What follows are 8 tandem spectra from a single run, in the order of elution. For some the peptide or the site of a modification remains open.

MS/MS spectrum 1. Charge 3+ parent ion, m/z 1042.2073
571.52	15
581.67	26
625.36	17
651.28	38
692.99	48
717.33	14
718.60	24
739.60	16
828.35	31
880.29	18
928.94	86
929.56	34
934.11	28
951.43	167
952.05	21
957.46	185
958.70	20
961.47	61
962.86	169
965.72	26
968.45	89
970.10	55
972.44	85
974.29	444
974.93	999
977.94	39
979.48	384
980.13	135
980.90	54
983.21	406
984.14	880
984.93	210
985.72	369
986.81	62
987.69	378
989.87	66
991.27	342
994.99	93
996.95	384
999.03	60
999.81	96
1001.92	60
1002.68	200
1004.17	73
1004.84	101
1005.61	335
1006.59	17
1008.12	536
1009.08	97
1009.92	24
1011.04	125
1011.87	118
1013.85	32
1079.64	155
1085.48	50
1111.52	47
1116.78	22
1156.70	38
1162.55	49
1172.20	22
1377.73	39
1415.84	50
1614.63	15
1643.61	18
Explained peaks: no assignments
Rank 1: unidentified

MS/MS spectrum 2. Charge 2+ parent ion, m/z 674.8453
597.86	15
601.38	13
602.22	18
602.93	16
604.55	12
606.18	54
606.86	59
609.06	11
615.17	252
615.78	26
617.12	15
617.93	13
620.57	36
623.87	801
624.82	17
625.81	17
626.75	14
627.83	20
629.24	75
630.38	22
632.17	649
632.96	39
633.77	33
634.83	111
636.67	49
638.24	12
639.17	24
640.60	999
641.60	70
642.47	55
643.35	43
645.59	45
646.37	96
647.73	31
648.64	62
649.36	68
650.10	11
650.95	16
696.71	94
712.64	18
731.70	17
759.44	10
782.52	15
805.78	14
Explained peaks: no assignments
Rank 1: no reliable match

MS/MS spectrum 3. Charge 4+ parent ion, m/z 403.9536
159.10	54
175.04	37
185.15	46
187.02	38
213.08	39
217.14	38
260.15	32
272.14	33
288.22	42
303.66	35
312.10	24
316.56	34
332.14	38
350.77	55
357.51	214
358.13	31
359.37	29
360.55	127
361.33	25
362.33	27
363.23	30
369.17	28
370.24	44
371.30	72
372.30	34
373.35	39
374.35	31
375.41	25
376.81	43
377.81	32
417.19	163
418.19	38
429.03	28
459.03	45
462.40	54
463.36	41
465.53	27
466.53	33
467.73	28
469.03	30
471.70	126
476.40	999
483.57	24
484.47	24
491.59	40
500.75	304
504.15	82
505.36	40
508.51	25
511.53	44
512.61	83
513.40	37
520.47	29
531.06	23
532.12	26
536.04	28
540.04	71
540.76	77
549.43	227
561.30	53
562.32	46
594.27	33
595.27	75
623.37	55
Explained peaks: no assignments
Rank 1: unidentified

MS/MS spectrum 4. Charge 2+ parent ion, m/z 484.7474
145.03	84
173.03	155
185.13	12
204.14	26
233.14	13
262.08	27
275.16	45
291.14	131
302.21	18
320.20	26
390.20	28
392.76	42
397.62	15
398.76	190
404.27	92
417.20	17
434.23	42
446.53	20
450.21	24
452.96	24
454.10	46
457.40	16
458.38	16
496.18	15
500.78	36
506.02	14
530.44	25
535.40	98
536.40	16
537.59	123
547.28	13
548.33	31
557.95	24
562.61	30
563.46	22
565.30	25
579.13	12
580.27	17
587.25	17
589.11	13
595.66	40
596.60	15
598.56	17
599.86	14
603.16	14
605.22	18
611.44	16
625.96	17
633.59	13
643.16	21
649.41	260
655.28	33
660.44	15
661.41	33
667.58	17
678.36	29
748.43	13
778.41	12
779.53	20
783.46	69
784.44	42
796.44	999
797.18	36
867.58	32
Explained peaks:
204.14  y(2) +GK
291.14  y(3) +S
404.27  y(4) +L
535.40  y(5) +M
649.41  y(6) +N
796.44  y(7) +F
398.76  y(7)(2+)
867.58  y(8) +A
173.03  b(2) +TA
320.20  b(3) +F
434.23  b(4) +N
565.30  b(5) +M
678.36  b(6) +L
548.33  b(5)-17
661.41  b(6)-17
145.03  a(2)
536.40  y(5) 13C
Rank 1: TAFNMLSGK - probable
Calculated monoisotopic mass: 967.4797 Da; Mass error: +0.6 ppm; Explained intensity: 66%

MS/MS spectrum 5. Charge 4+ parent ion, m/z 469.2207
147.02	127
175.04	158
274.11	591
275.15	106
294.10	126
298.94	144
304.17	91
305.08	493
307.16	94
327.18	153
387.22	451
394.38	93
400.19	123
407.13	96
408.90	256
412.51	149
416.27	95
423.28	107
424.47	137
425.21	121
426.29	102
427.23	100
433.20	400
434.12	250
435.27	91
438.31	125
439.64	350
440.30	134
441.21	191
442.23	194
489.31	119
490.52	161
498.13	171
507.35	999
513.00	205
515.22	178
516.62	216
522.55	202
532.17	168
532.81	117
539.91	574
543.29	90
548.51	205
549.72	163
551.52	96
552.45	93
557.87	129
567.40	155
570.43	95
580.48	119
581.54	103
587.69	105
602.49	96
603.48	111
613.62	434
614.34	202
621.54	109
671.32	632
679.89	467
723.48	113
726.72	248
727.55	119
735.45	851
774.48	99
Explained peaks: no assignments
Rank 1: no peptide assigned

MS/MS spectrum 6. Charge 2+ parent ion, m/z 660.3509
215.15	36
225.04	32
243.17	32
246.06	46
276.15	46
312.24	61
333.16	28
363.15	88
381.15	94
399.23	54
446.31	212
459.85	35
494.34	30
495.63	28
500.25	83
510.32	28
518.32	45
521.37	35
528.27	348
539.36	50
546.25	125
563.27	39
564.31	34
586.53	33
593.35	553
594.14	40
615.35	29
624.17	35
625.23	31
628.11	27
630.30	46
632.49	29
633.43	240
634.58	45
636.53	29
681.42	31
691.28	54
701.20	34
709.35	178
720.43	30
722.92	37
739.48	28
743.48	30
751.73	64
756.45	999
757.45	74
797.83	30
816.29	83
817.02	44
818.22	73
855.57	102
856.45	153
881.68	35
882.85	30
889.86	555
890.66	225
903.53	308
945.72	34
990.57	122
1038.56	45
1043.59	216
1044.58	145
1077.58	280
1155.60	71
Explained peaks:
246.06  y(2) +VK
446.31  y(4) +SI
593.35  y(5) +F
756.45  y(6) +Y
903.53  y(7) +F
990.57  y(8) +S
1077.58  y(9) +S
539.36  y(9)(2+)
243.17  b(2) +EL
564.31  b(5) +SSF
739.48  y(6)-17
225.04  b(2)-18
312.24  b(3)-18
399.23  b(4)-18
546.25  b(5)-18
709.35  b(6)-18
856.45  b(7)-18
1155.60  b(10)-18
215.15  a(2)
757.45  y(6) 13C
Rank 1: ELSSFYFSIVK - probable
Calculated monoisotopic mass: 1318.6809 Da; Mass error: +4.8 ppm; Explained intensity: 50%

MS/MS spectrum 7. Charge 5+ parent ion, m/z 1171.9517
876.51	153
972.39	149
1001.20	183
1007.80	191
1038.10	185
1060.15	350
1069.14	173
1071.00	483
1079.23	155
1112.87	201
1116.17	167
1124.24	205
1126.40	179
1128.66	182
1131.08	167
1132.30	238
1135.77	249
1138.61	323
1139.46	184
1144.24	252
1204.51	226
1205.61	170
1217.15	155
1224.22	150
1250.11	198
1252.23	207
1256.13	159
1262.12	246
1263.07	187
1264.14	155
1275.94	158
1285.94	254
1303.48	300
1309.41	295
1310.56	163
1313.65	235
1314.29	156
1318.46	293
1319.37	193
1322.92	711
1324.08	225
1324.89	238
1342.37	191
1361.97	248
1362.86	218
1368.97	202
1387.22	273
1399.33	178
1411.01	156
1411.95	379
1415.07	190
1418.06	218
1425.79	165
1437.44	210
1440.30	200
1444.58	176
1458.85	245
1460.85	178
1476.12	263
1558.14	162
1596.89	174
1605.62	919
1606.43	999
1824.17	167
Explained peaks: no assignments
Rank 1: no reliable match

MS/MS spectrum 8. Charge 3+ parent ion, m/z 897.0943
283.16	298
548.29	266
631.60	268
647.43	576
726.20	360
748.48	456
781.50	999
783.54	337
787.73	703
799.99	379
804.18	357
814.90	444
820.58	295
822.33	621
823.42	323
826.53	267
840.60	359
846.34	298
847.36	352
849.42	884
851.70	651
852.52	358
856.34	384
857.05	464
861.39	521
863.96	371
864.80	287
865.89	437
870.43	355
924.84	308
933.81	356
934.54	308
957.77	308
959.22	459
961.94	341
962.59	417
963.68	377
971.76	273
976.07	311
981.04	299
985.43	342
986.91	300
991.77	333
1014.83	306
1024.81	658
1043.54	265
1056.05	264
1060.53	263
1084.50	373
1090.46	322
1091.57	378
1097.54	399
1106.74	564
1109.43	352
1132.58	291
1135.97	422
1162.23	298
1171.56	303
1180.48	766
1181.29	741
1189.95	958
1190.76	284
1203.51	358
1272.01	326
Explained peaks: no assignments
Rank 1: none found

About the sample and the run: Organisms in this study: Mus musculus and Rattus norvegicus. Experimental condition: material: brain membrane fraction; treatment: affinity purification with anti-NRX1-3; method: Orbitrap Elite, CID top10. Protease used: trypsin. MS2 resolution: low (0.5 m/z tolerance).